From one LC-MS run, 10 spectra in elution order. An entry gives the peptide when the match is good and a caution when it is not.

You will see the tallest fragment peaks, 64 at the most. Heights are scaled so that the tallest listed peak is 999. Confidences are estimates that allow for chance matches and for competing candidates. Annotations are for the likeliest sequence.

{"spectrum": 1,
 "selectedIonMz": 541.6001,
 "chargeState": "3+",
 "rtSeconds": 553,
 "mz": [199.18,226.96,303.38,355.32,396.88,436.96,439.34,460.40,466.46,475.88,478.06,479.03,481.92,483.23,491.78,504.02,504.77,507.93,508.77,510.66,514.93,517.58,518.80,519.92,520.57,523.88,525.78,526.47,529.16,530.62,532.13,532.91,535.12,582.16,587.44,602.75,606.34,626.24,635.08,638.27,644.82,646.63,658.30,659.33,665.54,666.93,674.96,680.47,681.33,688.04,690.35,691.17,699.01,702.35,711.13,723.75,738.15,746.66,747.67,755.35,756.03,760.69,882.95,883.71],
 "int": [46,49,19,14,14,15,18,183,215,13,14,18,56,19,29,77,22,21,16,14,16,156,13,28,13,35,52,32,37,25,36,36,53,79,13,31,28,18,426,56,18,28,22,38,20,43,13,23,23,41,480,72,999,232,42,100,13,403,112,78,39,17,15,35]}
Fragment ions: [(606.34, "y11(2+)"), (635.08, "y12(2+) +G"), (699.01, "y13(2+) +Q"), (755.35, "y14(2+) +L"), (460.40, "y13-18(3+)"), (199.18, "a2"), (702.35, "a7"), (466.46, "y13(3+) or b9(2+)")]
Leading candidate: ILQGM[Oxidation]NGTTSEGDRK
Confidence: 99%
Theoretical neutral mass: 1621.7730 Da
Measured neutral mass: 1621.778 Da

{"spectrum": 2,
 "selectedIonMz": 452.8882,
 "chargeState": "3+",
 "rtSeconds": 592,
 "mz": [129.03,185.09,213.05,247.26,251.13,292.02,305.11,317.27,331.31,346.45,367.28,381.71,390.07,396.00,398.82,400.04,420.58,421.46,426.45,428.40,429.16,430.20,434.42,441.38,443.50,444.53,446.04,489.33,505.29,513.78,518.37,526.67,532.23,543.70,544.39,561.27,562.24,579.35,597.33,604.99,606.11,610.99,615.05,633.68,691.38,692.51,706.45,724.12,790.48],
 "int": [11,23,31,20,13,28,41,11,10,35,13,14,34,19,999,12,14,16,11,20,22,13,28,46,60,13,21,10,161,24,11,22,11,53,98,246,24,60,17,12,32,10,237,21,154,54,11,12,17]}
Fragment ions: [(305.11, "y3 +TGK"), (434.42, "y4 +E"), (505.29, "y5 +A"), (398.82, "y7(2+) +YK"), (513.78, "y9(2+) +DD"), (579.35, "y10(2+) +M"), (615.05, "y11(2+) +A"), (446.04, "b4"), (561.27, "b5 +D"), (526.67, "b9(2+)"), (429.16, "b4-17"), (544.39, "b5-17"), (562.24, "b5+i")]
Leading candidate: KAMDDYKAETGK
Confidence: 99%
Theoretical neutral mass: 1355.6391 Da
Measured neutral mass: 1355.643 Da

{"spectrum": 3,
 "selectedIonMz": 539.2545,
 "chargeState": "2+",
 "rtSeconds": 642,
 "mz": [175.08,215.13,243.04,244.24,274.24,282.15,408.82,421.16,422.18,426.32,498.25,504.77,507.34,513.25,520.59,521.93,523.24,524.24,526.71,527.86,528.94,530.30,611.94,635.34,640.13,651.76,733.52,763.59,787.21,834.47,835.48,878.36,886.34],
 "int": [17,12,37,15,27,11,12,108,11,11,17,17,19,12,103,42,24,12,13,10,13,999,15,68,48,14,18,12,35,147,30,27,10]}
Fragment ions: [(274.24, "y2 +VR"), (421.16, "y3 +M[Oxidation]"), (520.59, "y4 +V"), (635.34, "y5 +D"), (878.36, "y7 +DQ"), (640.13, "b6-17"), (787.21, "b7-17"), (530.30, "precursor-18(2+)"), (422.18, "y3+i")]
Leading candidate: QADQDVM[Oxidation]VR
Confidence: 99%
Theoretical neutral mass: 1076.4921 Da
Measured neutral mass: 1076.494 Da

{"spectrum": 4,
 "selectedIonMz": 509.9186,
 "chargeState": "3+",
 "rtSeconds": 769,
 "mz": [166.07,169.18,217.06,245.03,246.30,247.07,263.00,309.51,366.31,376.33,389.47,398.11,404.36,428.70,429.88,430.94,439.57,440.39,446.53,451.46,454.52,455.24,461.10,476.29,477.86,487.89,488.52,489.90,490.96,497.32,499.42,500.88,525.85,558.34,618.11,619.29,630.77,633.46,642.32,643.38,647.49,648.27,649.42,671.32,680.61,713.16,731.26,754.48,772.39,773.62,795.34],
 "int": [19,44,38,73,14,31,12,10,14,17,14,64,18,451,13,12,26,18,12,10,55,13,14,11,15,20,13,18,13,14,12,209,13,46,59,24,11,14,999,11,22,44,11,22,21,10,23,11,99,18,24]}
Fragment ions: none made
Leading candidate: IQKYM[Oxidation]AQC[Carbamidomethyl]GVASR
Confidence: 70%
Measured neutral mass: 1526.734 Da

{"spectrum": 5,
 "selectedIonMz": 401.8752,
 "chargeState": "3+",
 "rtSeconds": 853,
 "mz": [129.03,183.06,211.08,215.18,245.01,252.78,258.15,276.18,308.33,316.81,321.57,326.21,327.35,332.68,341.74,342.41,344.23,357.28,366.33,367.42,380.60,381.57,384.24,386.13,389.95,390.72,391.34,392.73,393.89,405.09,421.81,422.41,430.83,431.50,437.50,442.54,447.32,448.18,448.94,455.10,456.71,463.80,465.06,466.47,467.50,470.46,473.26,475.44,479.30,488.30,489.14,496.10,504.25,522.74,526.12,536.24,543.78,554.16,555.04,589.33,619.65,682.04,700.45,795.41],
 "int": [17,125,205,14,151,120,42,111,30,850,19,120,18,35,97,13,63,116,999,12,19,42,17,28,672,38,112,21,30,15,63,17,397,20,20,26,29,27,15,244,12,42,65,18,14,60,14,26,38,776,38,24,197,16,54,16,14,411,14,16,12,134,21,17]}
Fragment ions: [(276.18, "y2 +EK"), (391.34, "y3 +D"), (504.25, "y4 +I"), (252.78, "y4(2+)"), (316.81, "y5(2+) +K"), (366.33, "y6(2+) +V"), (430.83, "y7(2+) +E"), (488.30, "y8(2+) +D"), (344.23, "b3 +EVD"), (700.45, "b6 +EVK"), (465.06, "b8(2+) +ID"), (258.15, "y2-18"), (357.28, "y6-18(2+)"), (421.81, "y7-18(2+)"), (479.30, "y8-18(2+)"), (211.08, "b2-18"), (455.10, "b4-18"), (341.74, "b6-18(2+)"), (326.21, "b3-18 or y8(3+)")]
Leading candidate: EVDEVKIDEK
Confidence: 99%
Theoretical neutral mass: 1202.6030 Da
Measured neutral mass: 1202.604 Da

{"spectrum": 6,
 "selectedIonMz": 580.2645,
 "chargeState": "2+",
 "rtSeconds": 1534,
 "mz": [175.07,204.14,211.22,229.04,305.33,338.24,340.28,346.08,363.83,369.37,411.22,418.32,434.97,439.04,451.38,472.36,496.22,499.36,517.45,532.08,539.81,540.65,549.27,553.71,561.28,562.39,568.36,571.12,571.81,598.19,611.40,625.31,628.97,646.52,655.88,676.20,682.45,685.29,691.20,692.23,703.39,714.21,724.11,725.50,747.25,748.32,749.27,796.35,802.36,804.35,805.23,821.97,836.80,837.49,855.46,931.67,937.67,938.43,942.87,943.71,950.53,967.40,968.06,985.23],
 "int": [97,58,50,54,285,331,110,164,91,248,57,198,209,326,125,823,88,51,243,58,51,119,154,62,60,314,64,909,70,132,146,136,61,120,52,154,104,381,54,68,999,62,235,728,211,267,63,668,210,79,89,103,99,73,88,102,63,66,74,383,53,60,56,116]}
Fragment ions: [(175.07, "y1 +R"), (338.24, "y2 +Y"), (451.38, "y3 +L"), (611.40, "y4 +C[Carbamidomethyl]"), (725.50, "y5 +N"), (796.35, "y6 +A"), (943.71, "y7 +F"), (472.36, "y7(2+)"), (549.27, "b5"), (346.08, "b3-18"), (691.20, "b6-18"), (692.23, "b6-17"), (804.35, "b7-18"), (805.23, "b7-17"), (967.40, "b8-18"), (571.12, "precursor-18(2+)")]
Leading candidate: DTFANC[Carbamidomethyl]LYR
Confidence: 99%
Theoretical neutral mass: 1158.5128 Da
Measured neutral mass: 1158.514 Da

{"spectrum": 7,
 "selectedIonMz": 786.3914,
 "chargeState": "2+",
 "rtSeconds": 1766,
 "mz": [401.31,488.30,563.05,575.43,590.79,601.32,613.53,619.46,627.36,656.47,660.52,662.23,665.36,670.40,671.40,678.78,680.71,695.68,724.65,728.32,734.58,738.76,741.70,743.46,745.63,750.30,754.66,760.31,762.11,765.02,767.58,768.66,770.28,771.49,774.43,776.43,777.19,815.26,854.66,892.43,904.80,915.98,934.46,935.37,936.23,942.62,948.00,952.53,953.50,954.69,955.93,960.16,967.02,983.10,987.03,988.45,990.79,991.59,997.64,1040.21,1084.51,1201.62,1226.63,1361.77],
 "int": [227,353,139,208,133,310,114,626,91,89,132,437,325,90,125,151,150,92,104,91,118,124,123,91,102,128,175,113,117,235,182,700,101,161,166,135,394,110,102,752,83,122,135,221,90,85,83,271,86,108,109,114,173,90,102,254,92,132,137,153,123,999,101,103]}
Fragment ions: [(401.31, "y3 +PER"), (488.30, "y4 +S"), (575.43, "y5 +S"), (892.43, "y8 +DMA"), (991.59, "y9 +V"), (1201.62, "y11 +PL"), (601.32, "y11(2+)"), (665.36, "y12(2+) +Q"), (997.64, "b9"), (1084.51, "b10 +S")]
Leading candidate: EIQPLVDMASSPER
Confidence: 99%
Theoretical neutral mass: 1570.7661 Da
Measured neutral mass: 1570.768 Da

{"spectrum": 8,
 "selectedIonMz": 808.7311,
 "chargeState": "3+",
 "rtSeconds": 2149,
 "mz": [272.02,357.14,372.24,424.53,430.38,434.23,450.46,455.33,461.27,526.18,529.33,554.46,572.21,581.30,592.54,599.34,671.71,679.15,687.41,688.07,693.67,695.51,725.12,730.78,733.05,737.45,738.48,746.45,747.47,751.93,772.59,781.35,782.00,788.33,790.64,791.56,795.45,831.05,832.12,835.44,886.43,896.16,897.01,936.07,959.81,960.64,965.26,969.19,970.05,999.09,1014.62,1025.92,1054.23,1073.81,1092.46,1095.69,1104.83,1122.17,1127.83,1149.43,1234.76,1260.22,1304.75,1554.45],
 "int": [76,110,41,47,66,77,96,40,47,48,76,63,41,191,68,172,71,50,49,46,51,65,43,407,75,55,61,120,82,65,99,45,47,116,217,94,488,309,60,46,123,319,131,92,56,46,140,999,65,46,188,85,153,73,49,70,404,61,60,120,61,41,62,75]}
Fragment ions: [(461.27, "y8(2+)"), (687.41, "y12(2+)"), (751.93, "y13(2+) +E"), (795.45, "y14(2+) +S"), (831.05, "y15(2+) +A"), (554.46, "y15(3+)"), (969.19, "y17(2+) +FE"), (1025.92, "y18(2+) +L"), (1054.23, "y19(2+) +G"), (1104.83, "y20(2+) +T"), (835.44, "b8"), (886.43, "y16-18(2+)"), (1095.69, "y20-18(2+)"), (730.78, "y20-18(3+)"), (357.14, "b4-18"), (746.45, "b7-18")]
Leading candidate: SETGLFEASEPIIEEKPFGSEK
Confidence: 90%
Theoretical neutral mass: 2423.1744 Da
Measured neutral mass: 2423.171 Da

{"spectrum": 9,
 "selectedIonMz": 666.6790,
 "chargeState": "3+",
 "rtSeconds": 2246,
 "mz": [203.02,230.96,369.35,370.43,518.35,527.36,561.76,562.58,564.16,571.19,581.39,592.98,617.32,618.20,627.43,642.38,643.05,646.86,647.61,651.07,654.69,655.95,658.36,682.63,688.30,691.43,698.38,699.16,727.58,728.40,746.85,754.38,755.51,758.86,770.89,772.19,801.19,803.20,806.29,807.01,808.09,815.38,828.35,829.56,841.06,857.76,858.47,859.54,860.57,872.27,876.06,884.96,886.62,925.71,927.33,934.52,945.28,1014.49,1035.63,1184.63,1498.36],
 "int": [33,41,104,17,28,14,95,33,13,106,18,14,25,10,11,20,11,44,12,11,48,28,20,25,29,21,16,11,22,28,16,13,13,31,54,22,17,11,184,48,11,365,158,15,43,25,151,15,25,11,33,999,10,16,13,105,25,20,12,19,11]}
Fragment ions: [(369.35, "y3 +PPR"), (571.19, "y10(2+)"), (655.95, "y12(2+) +GI"), (691.43, "y13(2+) +A"), (617.32, "b5"), (688.30, "b6 +A"), (858.47, "b8 +GI"), (945.28, "b9 +S"), (758.86, "b14(2+)"), (815.38, "b15(2+) +L"), (518.35, "y9-18(2+)"), (561.76, "y10-18(2+)"), (646.86, "y12-18(2+)"), (860.57, "y16-18(2+)"), (728.40, "b7-17"), (806.29, "b15-18(2+)"), (370.43, "y3+i"), (618.20, "b5+i"), (859.54, "b8+i")]
Leading candidate: LFNLEAGISPEEDTLPPR
Confidence: 90%
Theoretical neutral mass: 1997.0106 Da
Measured neutral mass: 1997.015 Da

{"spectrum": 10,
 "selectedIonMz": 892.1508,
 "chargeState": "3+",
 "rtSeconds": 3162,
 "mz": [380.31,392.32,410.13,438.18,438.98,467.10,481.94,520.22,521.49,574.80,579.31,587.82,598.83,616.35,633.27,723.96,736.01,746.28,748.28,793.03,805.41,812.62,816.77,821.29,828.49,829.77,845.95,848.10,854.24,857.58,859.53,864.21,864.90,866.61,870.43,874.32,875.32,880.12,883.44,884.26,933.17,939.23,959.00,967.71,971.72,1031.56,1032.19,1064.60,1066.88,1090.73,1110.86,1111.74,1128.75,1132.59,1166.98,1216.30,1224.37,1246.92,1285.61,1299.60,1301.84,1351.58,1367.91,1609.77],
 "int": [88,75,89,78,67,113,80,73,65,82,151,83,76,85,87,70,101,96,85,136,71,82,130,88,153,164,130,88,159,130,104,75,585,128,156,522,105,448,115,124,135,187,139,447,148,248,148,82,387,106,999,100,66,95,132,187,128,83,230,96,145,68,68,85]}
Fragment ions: [(723.96, "y13(2+)"), (939.23, "y17(2+)"), (967.71, "y18(2+) +G"), (1031.56, "y20(2+) +GA"), (1066.88, "y21(2+) +A"), (1110.86, "y22(2+) +S"), (1166.98, "y23(2+) +I"), (1224.37, "y24(2+) +N"), (816.77, "y24(3+)"), (1216.30, "b24(2+)"), (438.18, "b4-17")]
Leading candidate: QVNISAGAGFIVALTGEIM[Oxidation]KM[Oxidation]PGLPK
Confidence: 90%
Theoretical neutral mass: 2673.4234 Da
Measured neutral mass: 2673.431 Da

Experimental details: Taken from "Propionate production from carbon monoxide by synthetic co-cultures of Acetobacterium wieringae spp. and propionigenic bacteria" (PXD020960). The study covers Acetobacterium wieringae and Anaerotignum neopropionicum DSM 3847. The proteins were cleaved with trypsin. Instrument = LTQ Orbitrap; fragmentation = CID. Fragment m/z values are accurate only to about 0.5.